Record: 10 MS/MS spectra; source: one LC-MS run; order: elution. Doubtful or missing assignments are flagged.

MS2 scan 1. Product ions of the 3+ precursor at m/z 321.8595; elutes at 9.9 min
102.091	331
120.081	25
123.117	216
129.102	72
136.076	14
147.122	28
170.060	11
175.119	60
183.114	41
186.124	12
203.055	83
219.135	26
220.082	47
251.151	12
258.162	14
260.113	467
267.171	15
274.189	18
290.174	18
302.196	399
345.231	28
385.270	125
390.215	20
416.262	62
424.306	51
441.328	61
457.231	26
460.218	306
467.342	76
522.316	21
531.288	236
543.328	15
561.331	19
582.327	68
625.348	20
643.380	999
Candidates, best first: {"KFNINAVR via the M+2 peak": 0.45}
Identified fragments: 175.119 [y1] | 274.189 [y2] | 345.231 [y3] | 390.215 [b3] | 258.162 [b2-H2O] | 120.081 [imm. F]

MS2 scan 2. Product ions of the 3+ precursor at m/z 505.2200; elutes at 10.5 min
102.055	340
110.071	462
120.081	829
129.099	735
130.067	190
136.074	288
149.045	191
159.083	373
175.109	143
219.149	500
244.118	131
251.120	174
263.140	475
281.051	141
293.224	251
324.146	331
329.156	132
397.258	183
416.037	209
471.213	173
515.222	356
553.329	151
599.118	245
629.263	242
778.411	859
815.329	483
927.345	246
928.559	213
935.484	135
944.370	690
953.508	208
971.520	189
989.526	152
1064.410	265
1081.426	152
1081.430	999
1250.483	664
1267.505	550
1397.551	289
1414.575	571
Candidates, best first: {"VFWHEGENGED(-h2o)GR": 0.85}
Explained intensity: 58%
Identified fragments: 329.156 [y3] | 515.222 [y5] | 629.263 [y6] | 815.329 [y8] | 944.370 [y9] | 1081.430 [y10] | 1267.505 [y11] | 1414.575 [y12] | 927.345 [y9-NH3] | 1064.410 [y10-NH3] | 1250.483 [y11-NH3] | 1397.551 [y12-NH3] | 219.149 [a2] | 324.146 [internal WH] | 471.213 [internal FWH] | 102.055 [imm. E] | 110.071 [imm. H] | 120.081 [imm. F]

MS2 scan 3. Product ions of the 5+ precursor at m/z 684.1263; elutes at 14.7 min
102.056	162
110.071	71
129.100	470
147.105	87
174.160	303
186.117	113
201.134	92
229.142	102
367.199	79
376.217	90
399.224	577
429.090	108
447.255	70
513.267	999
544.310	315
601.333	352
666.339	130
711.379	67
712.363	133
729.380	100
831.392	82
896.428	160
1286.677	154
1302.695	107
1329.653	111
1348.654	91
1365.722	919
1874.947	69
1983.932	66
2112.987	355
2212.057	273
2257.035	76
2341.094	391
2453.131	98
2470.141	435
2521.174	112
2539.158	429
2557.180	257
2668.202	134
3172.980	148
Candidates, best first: {"NVHKEDVEHELLHHEHEVEESEQGPAGATK via the M+2 peak": 0.90}
Explained intensity: 43%
Identified fragments: 376.217 [y4] | 447.255 [y5] | 544.310 [y6] | 601.333 [y7] | 729.380 [y8] | 1983.932 [b16] | 2112.987 [b17] | 2212.057 [b18] | 2341.094 [b19] | 2470.141 [b20] | 2557.180 [b21] | 711.379 [y8-H2O] | 712.363 [y8-NH3] | 2453.131 [b20-NH3] | 2539.158 [b21-H2O] | 2668.202 [b22-H2O] | 102.056 [imm. E] | 110.071 [imm. H]

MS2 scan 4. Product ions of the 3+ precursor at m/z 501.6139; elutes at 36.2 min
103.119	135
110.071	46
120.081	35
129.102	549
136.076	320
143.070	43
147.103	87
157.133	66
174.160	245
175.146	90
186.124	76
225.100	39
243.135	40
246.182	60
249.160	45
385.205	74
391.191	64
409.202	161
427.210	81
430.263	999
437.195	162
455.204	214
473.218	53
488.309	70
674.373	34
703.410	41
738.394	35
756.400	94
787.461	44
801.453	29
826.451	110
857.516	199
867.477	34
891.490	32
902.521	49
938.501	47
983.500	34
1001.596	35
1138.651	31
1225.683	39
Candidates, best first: {"YLSHVEATILEVK via the M+1 peak": 0.85}
Explained intensity: 27%
Identified fragments: 246.182 [y2] | 488.309 [y4] | 902.521 [y8] | 1001.596 [y9] | 1138.651 [y10] | 1225.683 [y11] | 129.102 [y1-H2O] | 249.160 [a2] | 110.071 [imm. H] | 136.076 [imm. Y]

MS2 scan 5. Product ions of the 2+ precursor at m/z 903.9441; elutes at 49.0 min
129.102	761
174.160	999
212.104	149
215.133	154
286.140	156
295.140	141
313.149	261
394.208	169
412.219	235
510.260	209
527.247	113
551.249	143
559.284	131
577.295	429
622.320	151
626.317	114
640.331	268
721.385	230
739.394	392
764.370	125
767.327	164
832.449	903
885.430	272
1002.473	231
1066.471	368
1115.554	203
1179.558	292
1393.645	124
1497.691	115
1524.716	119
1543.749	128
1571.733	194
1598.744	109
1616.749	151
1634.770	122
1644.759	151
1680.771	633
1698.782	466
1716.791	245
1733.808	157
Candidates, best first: {"ELGLDVISDEAIEQM(ox)K via the M+1 peak": 0.85}
Explained intensity: 22%
Identified fragments: 551.249 [y4] | 1066.471 [y9] | 1179.558 [y10] | 1393.645 [y12] | 129.102 [y1-H2O] | 1002.473 [y9-CH4SO] | 1115.554 [y10-CH4SO] | 510.260 [b5-H2O]

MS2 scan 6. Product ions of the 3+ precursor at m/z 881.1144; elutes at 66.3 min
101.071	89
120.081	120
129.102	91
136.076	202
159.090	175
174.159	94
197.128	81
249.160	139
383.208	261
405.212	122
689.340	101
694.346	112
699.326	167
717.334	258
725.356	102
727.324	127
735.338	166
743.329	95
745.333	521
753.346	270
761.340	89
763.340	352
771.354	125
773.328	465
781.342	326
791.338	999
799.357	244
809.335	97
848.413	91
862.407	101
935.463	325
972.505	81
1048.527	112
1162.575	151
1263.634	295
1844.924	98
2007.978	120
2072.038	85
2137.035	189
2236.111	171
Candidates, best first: {"LYQVEYALESISHAGTAIGIM(ox)TEK via the M+1 peak": 0.60}
Identified fragments: 694.346 [y6] | 1844.924 [y18] | 2007.978 [y19] | 2137.035 [y20] | 2236.111 [y21] | 405.212 [b3] | 129.102 [y1-H2O] | 249.160 [a2] | 101.071 [imm. Q] | 136.076 [imm. Y]

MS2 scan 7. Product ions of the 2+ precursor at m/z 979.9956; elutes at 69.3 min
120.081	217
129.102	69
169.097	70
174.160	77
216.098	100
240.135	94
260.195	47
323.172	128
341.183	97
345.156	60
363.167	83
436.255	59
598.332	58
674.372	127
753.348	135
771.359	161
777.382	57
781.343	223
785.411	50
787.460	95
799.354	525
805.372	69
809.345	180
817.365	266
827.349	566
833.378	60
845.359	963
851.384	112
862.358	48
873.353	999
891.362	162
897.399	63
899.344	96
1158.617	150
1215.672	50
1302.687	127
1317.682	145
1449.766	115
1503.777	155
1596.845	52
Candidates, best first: {"NTFFFSTNNVIGEIDIK": 0.99}
Explained intensity: 17%; Cleavage: one end was not made by the enzyme
Identified fragments: 260.195 [y2] | 674.372 [y6] | 787.460 [y7] | 1215.672 [y11] | 1302.687 [y12] | 1449.766 [y13] | 1596.845 [y14] | 216.098 [b2] | 363.167 [b3] | 129.102 [y1-H2O] | 345.156 [b3-H2O] | 120.081 [imm. F]

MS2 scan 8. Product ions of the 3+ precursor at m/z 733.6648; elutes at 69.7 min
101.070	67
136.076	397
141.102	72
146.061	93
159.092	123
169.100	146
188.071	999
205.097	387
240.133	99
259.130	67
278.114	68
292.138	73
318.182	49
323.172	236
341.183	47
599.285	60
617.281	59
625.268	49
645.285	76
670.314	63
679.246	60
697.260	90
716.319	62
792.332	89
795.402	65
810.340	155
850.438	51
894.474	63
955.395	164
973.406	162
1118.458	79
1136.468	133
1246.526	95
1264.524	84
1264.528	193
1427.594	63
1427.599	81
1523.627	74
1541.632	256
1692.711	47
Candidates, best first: {"EEDWHLYYQYNPAATIW": 0.99}
Explained intensity: 55%; Cleavage: one end was not made by the enzyme
Identified fragments: 205.097 [y1] | 318.182 [y2] | 697.260 [b5] | 810.340 [b6] | 973.406 [b7] | 1136.468 [b8] | 1264.528 [b9] | 1427.594 [b10] | 1541.632 [b11] | 679.246 [b5-H2O] | 792.332 [b6-H2O] | 955.395 [b7-H2O] | 1118.458 [b8-H2O] | 1246.526 [b9-H2O] | 1523.627 [b11-H2O] | 1692.711 [b13-NH3] | 240.133 [internal PAA] | 278.114 [internal YN] | 341.183 [internal PAAT] | 101.070 [imm. Q] | 136.076 [imm. Y] | 159.092 [imm. W]

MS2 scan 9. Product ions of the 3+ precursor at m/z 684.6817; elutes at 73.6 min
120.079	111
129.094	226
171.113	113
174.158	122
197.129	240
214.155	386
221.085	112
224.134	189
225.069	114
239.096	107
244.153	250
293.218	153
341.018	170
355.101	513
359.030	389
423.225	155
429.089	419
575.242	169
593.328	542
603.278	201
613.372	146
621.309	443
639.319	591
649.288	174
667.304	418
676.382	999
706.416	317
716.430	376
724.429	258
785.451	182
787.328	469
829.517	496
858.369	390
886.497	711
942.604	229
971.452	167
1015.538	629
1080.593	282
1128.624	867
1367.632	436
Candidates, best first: {"VPANEM(ox)EAISSSLLGIFEK via the M+1 peak": 0.90}
Explained intensity: 20%
Identified fragments: 423.225 [y3] | 593.328 [y5] | 706.416 [y6] | 1080.593 [y10] | 197.129 [b2] | 787.328 [b7] | 858.369 [b8] | 971.452 [b9] | 120.079 [imm. F]

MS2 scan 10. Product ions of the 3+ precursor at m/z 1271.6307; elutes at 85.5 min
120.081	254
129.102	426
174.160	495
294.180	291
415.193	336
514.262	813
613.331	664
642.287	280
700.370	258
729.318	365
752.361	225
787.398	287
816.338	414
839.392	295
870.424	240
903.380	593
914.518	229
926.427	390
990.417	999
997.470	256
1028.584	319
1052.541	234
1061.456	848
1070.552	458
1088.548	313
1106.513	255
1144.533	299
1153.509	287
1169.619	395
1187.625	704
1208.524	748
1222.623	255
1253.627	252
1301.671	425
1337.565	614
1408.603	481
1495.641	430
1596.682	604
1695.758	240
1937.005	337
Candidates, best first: {"ASQQVVSSTSLVNPLGISSFIVTSAEFASSSSSM(ox)NFK via the M+2 peak": 0.99}
Explained intensity: 76%
Identified fragments: 294.180 [y2] | 642.287 [y5] | 729.318 [y6] | 903.380 [y8] | 990.417 [y9] | 1061.456 [y10] | 1208.524 [y11] | 1337.565 [y12] | 1408.603 [y13] | 1495.641 [y14] | 1596.682 [y15] | 1695.758 [y16] | 415.193 [b4] | 514.262 [b5] | 613.331 [b6] | 700.370 [b7] | 787.398 [b8] | 1088.548 [b11] | 1187.625 [b12] | 1301.671 [b13] | 129.102 [y1-H2O] | 752.361 [y7-CH4SO] | 839.392 [y8-CH4SO] | 870.424 [b9-H2O] | 1070.552 [b11-H2O] | 1169.619 [b12-H2O] | 120.081 [imm. F]

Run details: The proteins were cleaved with trypsin.